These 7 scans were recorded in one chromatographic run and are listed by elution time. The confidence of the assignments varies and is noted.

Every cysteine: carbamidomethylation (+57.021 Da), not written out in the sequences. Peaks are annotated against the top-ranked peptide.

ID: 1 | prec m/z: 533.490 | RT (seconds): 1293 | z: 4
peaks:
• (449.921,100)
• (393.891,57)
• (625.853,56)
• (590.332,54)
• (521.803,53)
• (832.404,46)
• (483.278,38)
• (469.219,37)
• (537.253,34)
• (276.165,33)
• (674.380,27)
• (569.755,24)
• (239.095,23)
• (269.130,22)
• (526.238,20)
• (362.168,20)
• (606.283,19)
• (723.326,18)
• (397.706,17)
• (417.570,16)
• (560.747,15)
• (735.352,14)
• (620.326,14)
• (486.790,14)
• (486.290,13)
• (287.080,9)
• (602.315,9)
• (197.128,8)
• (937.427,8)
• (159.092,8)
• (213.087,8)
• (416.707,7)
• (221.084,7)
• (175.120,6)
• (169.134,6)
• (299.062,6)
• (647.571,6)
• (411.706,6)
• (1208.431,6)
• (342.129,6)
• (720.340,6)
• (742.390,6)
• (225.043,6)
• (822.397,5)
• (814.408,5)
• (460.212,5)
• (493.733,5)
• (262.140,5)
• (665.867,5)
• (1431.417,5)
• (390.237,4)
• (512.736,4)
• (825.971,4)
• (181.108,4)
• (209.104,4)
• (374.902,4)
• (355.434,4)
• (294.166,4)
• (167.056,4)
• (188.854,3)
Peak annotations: 262.14 = y2 | 390.24 = y3 | 620.33 = y5 | 735.35 = y6 | 832.40 = y7 | 416.71 = y7++ | 294.17 = b2 | 537.25 = b4 | 269.13 = b4++ | 723.33 = b5 | 362.17 = b5++ | 822.40 = b6 | 411.71 = b6++ | 937.43 = b7 | 469.22 = b7++ | 526.24 = b8++ | 569.76 = b9++ | 602.32 = y5-H2O | 460.21 = b7-H2O++ | 560.75 = b9-H2O++ | 342.13 = int. PDE | 159.09 = Imm-W
Interpretation: HRQDWVDNSCPDETKDK isolated at M+1 (99%)
Modified residues: only the fixed ones; Monoisotopic mass: 2128.9232 Da; Bonds covered: 12 of 16; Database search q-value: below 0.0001; Measured neutral mass: 2129.931 Da (M+1 peak); Order not shown by the fragments: H1-R2, Q3-D4, E13-T14, D16-K17

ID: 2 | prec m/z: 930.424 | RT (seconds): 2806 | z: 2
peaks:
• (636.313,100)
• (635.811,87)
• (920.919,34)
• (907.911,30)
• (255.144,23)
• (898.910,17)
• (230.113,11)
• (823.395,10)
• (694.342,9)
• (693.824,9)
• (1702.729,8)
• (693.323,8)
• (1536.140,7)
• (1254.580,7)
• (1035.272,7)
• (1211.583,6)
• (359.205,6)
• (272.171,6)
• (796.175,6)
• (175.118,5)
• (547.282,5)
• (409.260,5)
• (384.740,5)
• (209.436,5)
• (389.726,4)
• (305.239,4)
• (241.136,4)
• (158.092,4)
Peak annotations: 175.12 = y1 | 272.17 = y2 | 359.21 = y3 | 547.28 = y5 | 823.40 = y7 | 635.81 = y11++ | 693.32 = y12++ | 230.11 = b2 | 158.09 = y1-NH3 | 255.14 = y2-NH3 | 636.31 = y11++ 13C | 693.82 = y12++ 13C
Interpretation: TQNEDGSFREFSTSPR isolated at M+2 (98%)
Modified residues: none; Monoisotopic mass: 1856.8289 Da; Bonds covered: 8 of 15; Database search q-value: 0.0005; Protein match: Complement C5 isoform X1 (c5, A0A1S3PRG9); Protein's organism: Salmo salar; Measured neutral mass: 1858.833 Da (M+2 peak); Order not shown by the fragments: T1-Q2, N3-E4, G6-R9, E10-F11, S12-T13

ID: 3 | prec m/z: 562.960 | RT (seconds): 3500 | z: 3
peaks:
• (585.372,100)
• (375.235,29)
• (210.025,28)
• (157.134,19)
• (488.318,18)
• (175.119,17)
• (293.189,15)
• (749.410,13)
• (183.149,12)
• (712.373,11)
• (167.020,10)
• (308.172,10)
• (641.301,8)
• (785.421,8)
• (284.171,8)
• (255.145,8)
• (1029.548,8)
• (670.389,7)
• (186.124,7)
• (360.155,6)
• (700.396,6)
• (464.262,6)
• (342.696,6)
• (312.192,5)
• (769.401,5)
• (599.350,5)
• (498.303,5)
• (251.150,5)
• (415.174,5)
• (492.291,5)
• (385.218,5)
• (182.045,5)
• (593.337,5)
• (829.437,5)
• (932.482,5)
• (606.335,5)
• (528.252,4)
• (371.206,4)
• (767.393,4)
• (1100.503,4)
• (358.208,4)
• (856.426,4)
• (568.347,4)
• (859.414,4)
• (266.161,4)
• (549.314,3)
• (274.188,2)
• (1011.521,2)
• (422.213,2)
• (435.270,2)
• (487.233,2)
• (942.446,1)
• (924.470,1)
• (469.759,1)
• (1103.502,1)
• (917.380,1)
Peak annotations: 175.12 = y1 | 274.19 = y2 | 186.12 = y3++ | 585.37 = y5 | 293.19 = y5++ | 700.40 = y13++ | 568.35 = y5-NH3 | 312.19 = int. LTP
Interpretation: GNDTDSLPLSTLTPVR isolated at M+1 (15%); alternatively SSSALIQDSLRESHR isolated at M+1 (15%)
More than one peptide fits the precursor and some of the fragments.
Measured neutral mass: 1685.858 Da (M+1 peak)

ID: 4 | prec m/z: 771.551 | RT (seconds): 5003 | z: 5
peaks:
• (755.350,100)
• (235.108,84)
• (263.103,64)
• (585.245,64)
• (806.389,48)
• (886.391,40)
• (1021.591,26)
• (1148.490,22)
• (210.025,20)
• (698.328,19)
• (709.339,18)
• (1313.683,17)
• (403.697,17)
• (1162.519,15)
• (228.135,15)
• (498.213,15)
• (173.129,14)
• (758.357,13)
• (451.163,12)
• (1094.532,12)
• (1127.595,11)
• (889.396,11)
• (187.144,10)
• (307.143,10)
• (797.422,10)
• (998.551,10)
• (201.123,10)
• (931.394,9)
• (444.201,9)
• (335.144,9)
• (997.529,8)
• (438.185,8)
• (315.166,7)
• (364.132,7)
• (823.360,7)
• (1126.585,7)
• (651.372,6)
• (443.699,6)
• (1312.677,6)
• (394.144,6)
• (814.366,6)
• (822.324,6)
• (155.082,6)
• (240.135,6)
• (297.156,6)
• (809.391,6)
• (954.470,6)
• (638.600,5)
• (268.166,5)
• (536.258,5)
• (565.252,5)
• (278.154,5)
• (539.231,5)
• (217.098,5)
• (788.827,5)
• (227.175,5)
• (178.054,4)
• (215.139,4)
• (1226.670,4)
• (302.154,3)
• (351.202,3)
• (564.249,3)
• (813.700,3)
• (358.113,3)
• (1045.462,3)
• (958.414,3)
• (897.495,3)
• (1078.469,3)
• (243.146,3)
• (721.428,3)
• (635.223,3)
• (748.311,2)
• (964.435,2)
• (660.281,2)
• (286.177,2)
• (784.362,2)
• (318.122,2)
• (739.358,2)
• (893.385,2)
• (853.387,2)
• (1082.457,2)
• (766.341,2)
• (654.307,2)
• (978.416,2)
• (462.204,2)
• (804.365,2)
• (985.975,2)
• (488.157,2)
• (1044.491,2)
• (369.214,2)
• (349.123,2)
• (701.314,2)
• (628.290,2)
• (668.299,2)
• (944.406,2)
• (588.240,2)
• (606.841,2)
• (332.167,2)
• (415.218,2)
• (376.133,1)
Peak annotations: 307.14 = y2 | 438.19 = y3 | 539.23 = y4 | 709.34 = y6 | 806.39 = y7 | 403.70 = y7++ | 201.12 = b2 | 315.17 = b3 | 931.39 = b8 | 1078.47 = b9 | 297.16 = b3-H2O | 889.40 = b15-H2O++ | 958.41 = b16-NH3++ | 173.13 = a2
Interpretation: TVNKEDEDFQESNKMHSINGYMYGNLPGLTMCK isolated at M+3 (60%); alternatively TVNKEDEDFQESNKMHSIN[Deamidated]GYMYGNLPGLTMCK isolated at M+2 (20%)
The 1 Da shift has two readings: isotope or deamidation.
Measured neutral mass: 3852.719 Da (M+3 peak)

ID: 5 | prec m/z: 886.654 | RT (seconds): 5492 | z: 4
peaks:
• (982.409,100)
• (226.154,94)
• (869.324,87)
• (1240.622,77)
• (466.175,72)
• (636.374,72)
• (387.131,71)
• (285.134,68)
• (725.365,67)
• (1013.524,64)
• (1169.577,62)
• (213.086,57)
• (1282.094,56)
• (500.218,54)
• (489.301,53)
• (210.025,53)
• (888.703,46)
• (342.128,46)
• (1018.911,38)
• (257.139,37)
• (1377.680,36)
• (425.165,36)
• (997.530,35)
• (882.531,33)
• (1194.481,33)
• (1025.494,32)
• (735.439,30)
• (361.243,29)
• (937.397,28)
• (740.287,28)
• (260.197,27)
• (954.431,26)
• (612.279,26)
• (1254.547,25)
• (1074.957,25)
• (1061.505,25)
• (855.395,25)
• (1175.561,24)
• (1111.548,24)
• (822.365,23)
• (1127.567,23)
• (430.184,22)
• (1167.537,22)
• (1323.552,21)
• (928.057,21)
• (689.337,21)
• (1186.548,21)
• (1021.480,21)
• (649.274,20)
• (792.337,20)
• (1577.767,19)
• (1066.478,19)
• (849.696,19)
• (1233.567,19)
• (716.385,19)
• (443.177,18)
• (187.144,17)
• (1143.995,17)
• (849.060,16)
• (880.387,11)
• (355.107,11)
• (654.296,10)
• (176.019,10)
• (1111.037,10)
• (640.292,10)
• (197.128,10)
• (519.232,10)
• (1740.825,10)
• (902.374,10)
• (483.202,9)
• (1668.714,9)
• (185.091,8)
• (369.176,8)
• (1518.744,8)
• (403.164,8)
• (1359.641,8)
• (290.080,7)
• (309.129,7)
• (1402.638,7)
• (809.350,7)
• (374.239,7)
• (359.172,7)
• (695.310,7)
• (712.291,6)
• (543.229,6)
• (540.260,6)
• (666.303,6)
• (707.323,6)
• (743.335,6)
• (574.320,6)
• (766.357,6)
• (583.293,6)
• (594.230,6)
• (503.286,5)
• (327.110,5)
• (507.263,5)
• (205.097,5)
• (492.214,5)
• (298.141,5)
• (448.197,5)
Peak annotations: 260.20 = y2 | 361.24 = y3 | 489.30 = y5 | 636.37 = y6 | 735.44 = y7 | 997.53 = y9 | 1169.58 = y11 | 1240.62 = y12 | 1377.68 = y13 | 689.34 = y13++ | 1577.77 = y15 | 1740.83 = y16 | 1111.04 = y21++ | 1175.56 = y22++ | 1402.64 = y26++ | 355.11 = b3 | 483.20 = b4 | 740.29 = b6 | 869.32 = b7 | 982.41 = b8 | 1194.48 = b10 | 1323.55 = b11 | 902.37 = b16++ | 792.34 = b21+++ | 849.70 = b23+++ | 466.18 = b4-NH3 | 1018.91 = b18-NH3++ | 1074.96 = b19-H2O++ | 1144.00 = b20-NH3++ | 327.11 = a3 | 712.29 = a6 | 309.13 = int. NGH | 342.13 = int. PDE | 387.13 = int. PCE | 403.16 = int. CEL | 443.18 = int. PDET | 500.22 = int. PCEL | 612.28 = int. PKPCE | 725.37 = int. PKPCEL | 1111.55 = y21++ 13C
Interpretation: CN[Ammonia-loss]PKPCELPDETANGHYSIHAGDDFVFGATIK (70%)
Measured neutral mass: 3542.587 Da

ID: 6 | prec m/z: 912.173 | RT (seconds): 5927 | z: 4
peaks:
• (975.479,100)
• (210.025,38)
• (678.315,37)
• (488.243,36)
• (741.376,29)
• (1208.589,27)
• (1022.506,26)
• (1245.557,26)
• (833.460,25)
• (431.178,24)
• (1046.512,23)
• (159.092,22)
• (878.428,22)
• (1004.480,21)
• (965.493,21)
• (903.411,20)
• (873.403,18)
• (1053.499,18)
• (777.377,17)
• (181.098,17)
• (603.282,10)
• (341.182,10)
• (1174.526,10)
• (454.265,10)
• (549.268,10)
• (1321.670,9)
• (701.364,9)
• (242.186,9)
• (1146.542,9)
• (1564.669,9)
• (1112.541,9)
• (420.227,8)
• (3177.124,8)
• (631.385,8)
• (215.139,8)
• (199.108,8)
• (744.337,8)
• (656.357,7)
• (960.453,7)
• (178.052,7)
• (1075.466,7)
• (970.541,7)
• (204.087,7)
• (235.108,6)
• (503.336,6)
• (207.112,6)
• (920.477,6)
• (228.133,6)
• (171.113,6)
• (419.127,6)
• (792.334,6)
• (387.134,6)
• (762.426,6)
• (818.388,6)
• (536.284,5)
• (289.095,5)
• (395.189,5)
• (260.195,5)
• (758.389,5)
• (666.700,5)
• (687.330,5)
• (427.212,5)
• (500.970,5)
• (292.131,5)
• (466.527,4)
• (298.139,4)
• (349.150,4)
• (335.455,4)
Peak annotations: 260.20 = y2 | 420.23 = y3 | 549.27 = y4 | 678.32 = y5 | 777.38 = y6 | 878.43 = y7 | 975.48 = y8 | 488.24 = y8++ | 1046.51 = y9 | 960.45 = y16++ | 1053.50 = y18++ | 1004.48 = b8 | 603.28 = b10++ | 1075.47 = b28+++ | 242.19 = y2-H2O | 873.40 = b7-H2O | 171.11 = int. PT-CO | 181.10 = int. PT-H2O | 199.11 = int. PT | 207.11 = int. SF-CO | 215.14 = int. TI | 228.13 = int. IN | 235.11 = int. SF | 349.15 = int. NSF | 159.09 = Imm-W
Interpretation: VKCDTWTINSFADGEIKIDCQ[Deamidated]DAPTVEECIK isolated at M+2 (55%); alternatively VKCDTWTINSFADGEIKIDCQDAPTVEECIK isolated at M+3 (25%); alternatively VKCDTWTIN[Deamidated]SFADGEIKIDCQDAPTVEECIK isolated at M+2 (5%)
The 1 Da shift has two readings: isotope or deamidation.
Protein match: Serotransferrin (LOC106599563, A0A1S3R1U4); Protein's organism: Salmo salar; Measured neutral mass: 3644.663 Da (M+2 peak)

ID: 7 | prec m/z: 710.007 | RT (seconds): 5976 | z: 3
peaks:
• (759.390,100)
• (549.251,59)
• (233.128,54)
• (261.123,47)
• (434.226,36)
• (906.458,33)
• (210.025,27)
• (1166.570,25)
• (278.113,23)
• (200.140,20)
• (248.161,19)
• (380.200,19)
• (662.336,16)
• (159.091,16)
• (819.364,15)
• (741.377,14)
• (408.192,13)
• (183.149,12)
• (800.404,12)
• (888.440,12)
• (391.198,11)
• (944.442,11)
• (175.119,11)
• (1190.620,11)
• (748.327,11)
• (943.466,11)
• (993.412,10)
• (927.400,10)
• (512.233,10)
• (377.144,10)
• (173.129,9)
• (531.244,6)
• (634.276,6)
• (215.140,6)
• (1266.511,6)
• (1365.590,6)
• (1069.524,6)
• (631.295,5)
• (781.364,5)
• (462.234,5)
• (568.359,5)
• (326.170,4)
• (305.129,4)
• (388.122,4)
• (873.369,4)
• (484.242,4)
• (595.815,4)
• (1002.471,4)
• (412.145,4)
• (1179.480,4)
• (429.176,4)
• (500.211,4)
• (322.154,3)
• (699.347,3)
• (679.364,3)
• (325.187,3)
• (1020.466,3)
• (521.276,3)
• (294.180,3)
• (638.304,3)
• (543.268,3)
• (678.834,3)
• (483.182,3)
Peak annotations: 248.16 = y2 | 434.23 = y4 | 549.25 = y5 | 662.34 = y6 | 759.39 = y7 | 380.20 = y7++ | 906.46 = y8 | 1069.52 = y9 | 1166.57 = y10 | 278.11 = b2 | 391.20 = b3 | 462.23 = b4 | 748.33 = b7 | 819.36 = b8 | 531.24 = y5-H2O | 741.38 = y7-H2O | 888.44 = y8-H2O | 873.37 = b9-NH3 | 233.13 = int. PY-CO | 261.12 = int. PY | 326.17 = int. PLN[Deamidated] | 408.19 = int. PYF | 512.23 = int. PLN[Deamidated]GE | 521.28 = int. YFPL
Interpretation: YNLAGDNAAAPYFPLN[Deamidated]GETK isolated at M+1 (85%)
Modified residues: deamidation on N16; Monoisotopic mass: 2125.9956 Da; Bonds covered: 13 of 19; Protein match: Apolipoprotein B-100 (LOC106571178, A0A1S3M854); Protein's organism: Salmo salar; Measured neutral mass: 2126.999 Da (M+1 peak); Order not shown by the fragments: Y1-N2, G5-N7, G17-E18, T19-K20

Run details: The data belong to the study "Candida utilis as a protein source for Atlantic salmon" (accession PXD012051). The sample was prepared from Salmo salar. Conditions of this sample: material: blood plasma. enzyme=trypsin. Acquired on Q Exactive.